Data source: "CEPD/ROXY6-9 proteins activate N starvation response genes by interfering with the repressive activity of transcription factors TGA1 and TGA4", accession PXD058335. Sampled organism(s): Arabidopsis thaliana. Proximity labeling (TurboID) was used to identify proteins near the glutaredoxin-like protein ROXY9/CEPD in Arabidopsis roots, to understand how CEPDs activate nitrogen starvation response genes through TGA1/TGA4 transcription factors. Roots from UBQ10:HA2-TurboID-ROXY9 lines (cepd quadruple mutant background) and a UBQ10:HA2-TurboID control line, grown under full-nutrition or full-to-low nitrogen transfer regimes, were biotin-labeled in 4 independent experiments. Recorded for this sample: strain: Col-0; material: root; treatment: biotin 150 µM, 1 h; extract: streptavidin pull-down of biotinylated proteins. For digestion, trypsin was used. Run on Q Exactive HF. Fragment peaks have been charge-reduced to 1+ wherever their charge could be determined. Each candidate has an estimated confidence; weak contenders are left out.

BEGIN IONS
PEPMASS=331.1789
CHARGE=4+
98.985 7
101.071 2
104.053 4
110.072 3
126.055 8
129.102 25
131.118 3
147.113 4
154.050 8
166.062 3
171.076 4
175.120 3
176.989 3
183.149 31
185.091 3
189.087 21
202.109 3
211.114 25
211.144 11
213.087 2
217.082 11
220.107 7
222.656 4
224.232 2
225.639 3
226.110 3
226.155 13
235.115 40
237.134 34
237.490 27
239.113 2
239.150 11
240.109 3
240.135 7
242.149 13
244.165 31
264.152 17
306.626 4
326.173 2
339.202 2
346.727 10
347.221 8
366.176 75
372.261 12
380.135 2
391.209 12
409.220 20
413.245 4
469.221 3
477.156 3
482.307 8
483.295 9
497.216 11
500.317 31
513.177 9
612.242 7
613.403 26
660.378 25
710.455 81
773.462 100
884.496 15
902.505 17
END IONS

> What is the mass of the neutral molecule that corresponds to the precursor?
A neutral mass of 1320.686 Da follows from (m/z − 1.00728) × 4.

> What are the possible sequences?
VHEMDPLQKPK
Confidence: firm

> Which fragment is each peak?
710.455 → y6
366.176 → b3
237.134 → b2
244.165 → y2
500.317 → y4
183.149 → int PL-CO
237.490 → y6(3+)
613.403 → y5
129.102 → y1-H2O
226.155 → y2-H2O
242.149 → y4-NH3(2+)
372.261 → y3
211.144 → int PL
497.216 → b4
483.295 → y4-NH3
513.177 → int HEMD
482.307 → y4-H2O
347.221 → y6-NH3(2+)
612.242 → b5
147.113 → y1
104.053 → immonium M
306.626 → b5(2+)
413.245 → y7(2+)
110.072 → immonium H
240.109 → b4-H2O(2+)
185.091 → int DP-CO
469.221 → a4
101.071 → immonium Q
339.202 → int PLQ
213.087 → int DP
326.173 → int DPL

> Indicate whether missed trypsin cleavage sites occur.
Count: 0.

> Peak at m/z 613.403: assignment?
The ion observed at m/z 613.403 is y5. It represents the last 5 residues (LQKPK), charge 1+.

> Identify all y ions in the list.
y1, y2, y3, y4, y5, y6 and y7.

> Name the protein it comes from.
Phenylalanine ammonia-lyase 2 (PAL2, P45724), residues 338 to 348; number of other genes with the same peptide: 2.